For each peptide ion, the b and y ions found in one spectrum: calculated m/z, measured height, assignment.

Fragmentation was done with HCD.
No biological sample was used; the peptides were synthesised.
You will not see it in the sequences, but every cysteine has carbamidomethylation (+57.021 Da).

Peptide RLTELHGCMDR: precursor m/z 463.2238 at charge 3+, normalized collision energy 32
175.119 27 y1
270.192 1 b2
290.146 2 y2
371.240 5 b3
375.716 13 b6^2+
388.152 39 y6^2+
404.227 7 b7^2+
421.186 8 y3
444.694 9 y7^2+
484.243 9 b8^2+
500.283 68 b4
559.740 2 y9^2+
581.217 15 y4
607.276 8 b10^2+
613.367 67 b5
616.282 4 y10^2+
638.238 100 y5
750.426 3 b6
775.297 12 y6
888.381 1 y7

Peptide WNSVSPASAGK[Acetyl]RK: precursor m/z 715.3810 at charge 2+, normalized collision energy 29
147.113 2 y1
301.130 25 b2
303.214 2 y2
388.162 20 b3
428.754 11 y8^2+
472.270 17 y9^2+
487.230 1 b4
530.341 8 y4
565.320 28 y11^2+
574.262 5 b5
601.378 6 y5
622.341 19 y12^2+
688.410 12 y6
759.447 5 y7
856.500 100 y8
943.532 98 y9
1042.600 20 y10
1129.632 42 y11
1243.675 7 y12

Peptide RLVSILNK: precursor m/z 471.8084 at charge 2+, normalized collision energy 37
147.113 31 y1
261.156 33 y2
270.192 3 b2
369.261 7 b3
374.240 6 y3
456.293 54 b4
569.377 100 b5
682.461 48 b6
796.504 20 b7

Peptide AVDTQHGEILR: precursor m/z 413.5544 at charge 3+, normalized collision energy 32
171.113 20 b2
175.119 24 y1
286.140 2 b3
288.203 7 y2
362.709 57 y6^2+
401.287 15 y3
426.738 3 y7^2+
477.262 13 y8^2+
530.330 10 y4
534.775 44 y9^2+
584.309 7 y10^2+
587.351 100 y5
724.410 70 y6
852.469 10 y7
953.516 1 y8

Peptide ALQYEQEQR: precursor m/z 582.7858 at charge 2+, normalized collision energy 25
175.119 12 y1
185.128 49 b2
280.643 1 y4^2+
303.178 17 y2
313.187 57 b3
345.164 2 y5^2+
426.696 1 y6^2+
432.220 19 y3
476.250 10 b4
490.725 77 y7^2+
547.267 14 y8^2+
560.279 34 y4
605.293 6 b5
689.321 41 y5
733.352 2 b6
852.385 100 y6
862.394 2 b7
980.443 38 y7
990.453 1 b8

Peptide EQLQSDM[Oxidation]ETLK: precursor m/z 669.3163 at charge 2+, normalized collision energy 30
147.113 12 y1
258.108 48 b2
260.197 6 y2
361.245 9 y3
371.193 8 b3
484.224 5 y8^2+
490.287 5 y4
540.766 8 y9^2+
637.323 13 y5
752.349 18 y6
839.382 100 y7
967.440 46 y8
1080.524 48 y9

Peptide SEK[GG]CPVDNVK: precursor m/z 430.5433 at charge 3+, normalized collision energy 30
147.113 16 y1
217.082 26 b2
230.114 6 b3^2+
246.181 9 y2
310.129 5 b4^2+
336.190 40 y6^2+
360.224 14 y3
416.205 2 y7^2+
459.220 24 b3
475.251 89 y4
537.274 7 y8^2+
574.320 31 y5
619.250 22 b4
671.372 100 y6
716.303 2 b5
831.403 14 y7

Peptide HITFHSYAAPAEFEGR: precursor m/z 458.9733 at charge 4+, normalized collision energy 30
175.119 7 y1
232.140 36 y2
251.150 15 b2
254.629 11 y4^2+
318.666 4 b5^2+
361.183 38 y3
362.182 18 b6^2+
403.196 4 y7^2+
443.714 19 b7^2+
479.233 75 b8^2+
499.266 1 b4
508.251 54 y4
514.751 100 b9^2+
563.277 9 b10^2+
598.796 11 b11^2+
636.325 2 b5
637.294 17 y5
663.317 3 b12^2+
708.331 6 y6
723.357 1 b6
957.458 3 b8
1028.495 8 b9

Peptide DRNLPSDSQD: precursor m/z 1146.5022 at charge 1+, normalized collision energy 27
272.135 4 b2
386.178 6 b3
499.262 8 b4
648.247 26 y6
683.347 6 b6
761.331 3 y7
798.374 100 b7
885.406 4 b8
1013.465 16 b9
1031.475 77 y9

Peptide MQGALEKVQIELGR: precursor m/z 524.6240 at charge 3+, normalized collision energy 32
175.119 5 y1
232.140 11 y2
260.106 37 b2
317.128 11 b3
345.224 20 y3
358.208 1 y6^2+
388.165 3 b4
471.790 27 y8^2+
474.267 27 y4
536.311 16 y9^2+
587.351 27 y5
592.854 20 y10^2+
628.372 10 y11^2+
656.883 100 y12^2+
715.410 40 y6
720.912 10 y13^2+
814.478 38 y7
942.573 15 y8
1071.616 9 y9
1184.700 2 y10

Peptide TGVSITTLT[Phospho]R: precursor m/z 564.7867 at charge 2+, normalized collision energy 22
159.076 13 b2
175.119 4 y1
258.145 40 b3
345.177 18 b4
356.133 3 y2
436.218 3 y7^2+
458.261 15 b5
469.217 5 y3
485.752 21 y8^2+
514.263 1 y9^2+
559.309 7 b6
570.265 20 y4
671.312 87 y5
773.440 19 b8
784.396 31 y6
871.428 100 y7
970.497 5 y8
1027.518 3 y9

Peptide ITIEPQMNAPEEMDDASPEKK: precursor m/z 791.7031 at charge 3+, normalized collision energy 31
147.113 8 y1
215.139 90 b2
275.208 27 y2
328.223 6 b3
387.703 3 y7^2+
457.266 14 b4
501.303 53 y4
510.737 4 y9^2+
588.335 23 y5
659.372 33 y6
688.306 38 y12^2+
723.824 9 y13^2+
774.399 27 y7
780.846 5 y14^2+
813.417 4 b7
846.366 10 y15^2+
889.426 30 y8
910.396 4 y16^2+
958.922 93 y17^2+
998.498 8 b9
1020.467 26 y9
1023.443 5 y18^2+
1149.509 14 y10
1278.552 9 y11
1375.605 100 y12
1446.642 24 y13
1560.685 21 y14
1691.725 14 y15

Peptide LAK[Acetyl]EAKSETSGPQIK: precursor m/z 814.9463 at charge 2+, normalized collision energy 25
147.113 8 y1
260.197 13 y2
355.234 44 b3
484.277 15 b4
555.314 17 b5
685.352 66 b13^2+
722.886 100 y13^2+
730.409 16 y7
741.894 29 b14^2+
758.404 26 y14^2+
859.452 12 y8
899.483 12 b8
946.484 72 y9
1000.531 17 b9
1074.579 42 y10
1087.563 11 b10
1144.584 9 b11
1145.616 54 y11
1274.659 31 y12
1369.696 12 b13